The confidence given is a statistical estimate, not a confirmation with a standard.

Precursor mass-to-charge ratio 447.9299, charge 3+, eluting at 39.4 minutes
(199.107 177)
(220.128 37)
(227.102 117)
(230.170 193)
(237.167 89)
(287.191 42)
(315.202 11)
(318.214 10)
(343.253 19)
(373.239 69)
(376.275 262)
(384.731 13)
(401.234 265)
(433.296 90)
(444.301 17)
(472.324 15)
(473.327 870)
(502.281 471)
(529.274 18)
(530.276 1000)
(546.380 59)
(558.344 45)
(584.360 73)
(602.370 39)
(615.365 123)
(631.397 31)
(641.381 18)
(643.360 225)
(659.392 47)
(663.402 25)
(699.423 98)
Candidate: [TMT6plex]-GNELPEPK[TMT6plex]
Assignment confidence: confident
Not ruled out: none close
Modified residues: a TMT 6/10/11-plex tag on the N-terminus and a TMT 6/10/11-plex tag on K8; Calculated mass: 1340.7706 Da; Share of listed intensity explained: 90%; Backbone bonds with an ion: 7 of 7; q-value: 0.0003; Source protein: Atlastin (atl, Q9VC57); Protein positions: 313-320; Protein's organism: Drosophila melanogaster
Labelled peaks:
199.107  int PE-28
227.102  int PE
230.170  intact tag
237.167  y(2)(2+)
287.191  b(1)
373.239  a(2)
376.275  y(1)
401.234  b(2)
473.327  y(2)
502.281  a(3)
530.276  b(3)
584.360  y(3)-18
602.370  y(3)
615.365  a(4)
643.360  b(4)
699.423  y(4)

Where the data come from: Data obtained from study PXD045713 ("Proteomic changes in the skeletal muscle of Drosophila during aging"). The sample comes from Drosophila melanogaster. Conditions of this sample: run type: fraction series; strain: w1118; material: thorax (skeletal muscle), male; mixed conditions: age 1 week and 8 weeks; fraction: 4. Proteolytic enzyme: trypsin. The measurements used Orbitrap Fusion as the mass spectrometer and HCD for fragmentation.